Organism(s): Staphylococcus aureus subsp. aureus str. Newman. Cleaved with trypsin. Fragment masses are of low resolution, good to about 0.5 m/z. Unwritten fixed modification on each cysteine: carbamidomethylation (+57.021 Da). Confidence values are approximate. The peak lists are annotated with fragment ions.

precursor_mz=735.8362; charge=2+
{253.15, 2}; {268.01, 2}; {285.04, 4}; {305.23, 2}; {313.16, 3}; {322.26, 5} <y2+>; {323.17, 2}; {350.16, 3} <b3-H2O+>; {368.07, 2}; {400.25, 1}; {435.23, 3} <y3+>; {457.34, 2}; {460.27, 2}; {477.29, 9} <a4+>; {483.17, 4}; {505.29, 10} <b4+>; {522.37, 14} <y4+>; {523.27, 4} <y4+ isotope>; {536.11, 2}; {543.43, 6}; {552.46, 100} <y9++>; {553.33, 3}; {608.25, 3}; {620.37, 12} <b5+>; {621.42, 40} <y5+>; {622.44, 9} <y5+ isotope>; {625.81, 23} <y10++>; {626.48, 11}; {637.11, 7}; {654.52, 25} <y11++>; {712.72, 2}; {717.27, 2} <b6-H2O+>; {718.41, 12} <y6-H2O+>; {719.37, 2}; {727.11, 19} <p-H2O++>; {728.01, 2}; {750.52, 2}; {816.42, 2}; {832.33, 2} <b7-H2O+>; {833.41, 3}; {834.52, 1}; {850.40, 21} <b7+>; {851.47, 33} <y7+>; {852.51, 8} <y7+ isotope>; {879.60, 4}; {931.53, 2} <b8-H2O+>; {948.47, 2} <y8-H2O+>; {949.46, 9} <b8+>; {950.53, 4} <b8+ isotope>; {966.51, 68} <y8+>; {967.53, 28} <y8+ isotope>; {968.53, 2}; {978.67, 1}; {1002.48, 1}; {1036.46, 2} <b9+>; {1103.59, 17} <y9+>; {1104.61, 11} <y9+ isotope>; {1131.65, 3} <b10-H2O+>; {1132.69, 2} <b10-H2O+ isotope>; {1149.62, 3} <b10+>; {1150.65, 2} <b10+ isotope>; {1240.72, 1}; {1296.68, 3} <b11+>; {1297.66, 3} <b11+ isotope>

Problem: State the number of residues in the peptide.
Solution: 12 amino acid residues.

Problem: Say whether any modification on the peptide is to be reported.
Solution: No, none to report.

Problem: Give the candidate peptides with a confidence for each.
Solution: YGFHDDDVSIFR
Assignment confidence: 99%

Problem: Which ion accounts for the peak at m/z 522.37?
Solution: m/z 522.37 is identified as y4+, representing the last 4 residues (SIFR), charge 1+.

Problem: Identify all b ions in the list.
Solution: b4, b5, b7, b8, b9, b10 and b11.

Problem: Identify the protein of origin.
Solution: Iron-sulfur cluster assembly SufBD family protein SAV0846 (SAV0846, Q99VF9), residues 13 to 24.

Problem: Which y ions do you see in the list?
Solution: y2, y3, y4, y5, y7, y8, y9, y10 and y11.